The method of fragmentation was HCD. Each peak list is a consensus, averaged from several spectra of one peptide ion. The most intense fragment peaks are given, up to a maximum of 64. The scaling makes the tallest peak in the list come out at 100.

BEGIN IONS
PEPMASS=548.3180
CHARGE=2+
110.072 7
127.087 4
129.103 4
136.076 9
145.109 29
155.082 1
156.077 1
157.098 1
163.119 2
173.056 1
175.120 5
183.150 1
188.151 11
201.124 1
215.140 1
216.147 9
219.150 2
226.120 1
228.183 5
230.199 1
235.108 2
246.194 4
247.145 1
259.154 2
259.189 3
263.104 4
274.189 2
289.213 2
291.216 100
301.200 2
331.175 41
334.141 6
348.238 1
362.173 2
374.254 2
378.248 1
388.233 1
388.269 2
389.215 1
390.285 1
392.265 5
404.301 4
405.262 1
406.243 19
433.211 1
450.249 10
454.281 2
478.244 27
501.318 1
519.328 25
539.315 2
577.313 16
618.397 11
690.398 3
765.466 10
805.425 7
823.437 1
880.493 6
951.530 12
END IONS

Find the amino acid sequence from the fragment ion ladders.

Precursor m/z 548.3180, charge 2+, neutral mass 1094.621 Da.

Starting from water plus a proton (19.018), the y series reads from the C-terminus:
y1 291.216: +272.198 = K(+144.10)
y2 406.243: +115.027 = D
y3 519.328: +113.085 = L/I
y4 618.397: +99.069 = V
y5 765.466: +147.069 = F
y6 880.493: +115.027 = D
Subtract the last y ion from the whole peptide (MH+): 215.14 = A with the terminal +144.10

b series, N-terminal residue first, counted from a proton (1.007):
b1 216.147: +215.140 = A with the terminal +144.10
b2 331.175: +115.028 = D
b3 478.244: +147.069 = F
b4 577.313: +99.069 = V
b5 690.398: +113.085 = L/I
b6 805.425: +115.027 = D
How far from the last b ion to MH+ minus water? 272.19 = K(+144.10)

Assigned peptide (+144.10)-ADFVLDK(+144.10), theoretical mass 1094.622 Da. Telling L from I takes more than these masses.

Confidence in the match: 99%
Assignments: cleaved tag 145.109 | a1 188.151 | b1 216.147 | FV-CO internal 219.150 | DF-CO internal 235.108 | FV internal 247.145 | DF internal 263.104 | y1-NH3 274.189 | y1 291.216 | b2 331.175 | DFV internal 362.173 | y2-H2O 388.233 | y2-NH3 389.215 | y2 406.243 | a3 450.249 | b3 478.244 | y3-H2O 501.318 | y3 519.328 | parent-H2O^2 539.315 | b4 577.313 | y4 618.397 | b5 690.398 | y5 765.466 | b6 805.425 | y6 880.493